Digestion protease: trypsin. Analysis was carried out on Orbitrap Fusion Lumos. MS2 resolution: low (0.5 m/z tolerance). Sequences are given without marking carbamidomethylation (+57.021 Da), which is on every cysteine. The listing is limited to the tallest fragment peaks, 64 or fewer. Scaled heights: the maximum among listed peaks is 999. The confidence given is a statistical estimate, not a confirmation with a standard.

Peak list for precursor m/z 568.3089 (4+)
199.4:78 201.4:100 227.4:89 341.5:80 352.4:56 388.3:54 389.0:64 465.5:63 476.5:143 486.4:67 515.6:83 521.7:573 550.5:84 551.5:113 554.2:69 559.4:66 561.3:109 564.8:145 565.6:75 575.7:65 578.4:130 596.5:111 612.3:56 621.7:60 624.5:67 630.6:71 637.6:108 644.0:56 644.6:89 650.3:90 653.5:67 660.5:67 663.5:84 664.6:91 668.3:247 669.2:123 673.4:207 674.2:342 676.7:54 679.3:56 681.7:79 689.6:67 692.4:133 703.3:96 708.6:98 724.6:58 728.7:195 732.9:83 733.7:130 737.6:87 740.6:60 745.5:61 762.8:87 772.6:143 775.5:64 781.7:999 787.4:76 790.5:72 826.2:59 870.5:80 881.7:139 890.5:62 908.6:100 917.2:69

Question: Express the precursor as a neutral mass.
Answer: 2269.206 Da, where the mass equals 4 times (m/z − 1.00728).

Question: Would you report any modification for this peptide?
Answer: No reportable modification.

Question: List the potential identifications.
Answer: {"ILNPASIPEGQFIDSRKGAEK": "99%"}

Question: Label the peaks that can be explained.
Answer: 775.5 = y7+, 890.5 = y8+, 668.3 = y12++, 732.9 = y13++, 781.7 = y14++, 521.7 = y14+++, 881.7 = y16++, 917.2 = y17++, 227.4 = b2+, 596.5 = b6+, 772.6 = y14-H2O++, 692.4 = b7-NH3+

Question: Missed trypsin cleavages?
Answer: Number missed: 2, directly after R16 and K17.

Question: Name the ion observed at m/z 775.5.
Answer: Identity of m/z 775.5: y7+ - the last 7 residues (SRKGAEK), charge 1+.

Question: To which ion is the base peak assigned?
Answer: For m/z 781.7, the assignment is y14++: the last 14 residues (PEGQFIDSRKGAEK), charge 2+.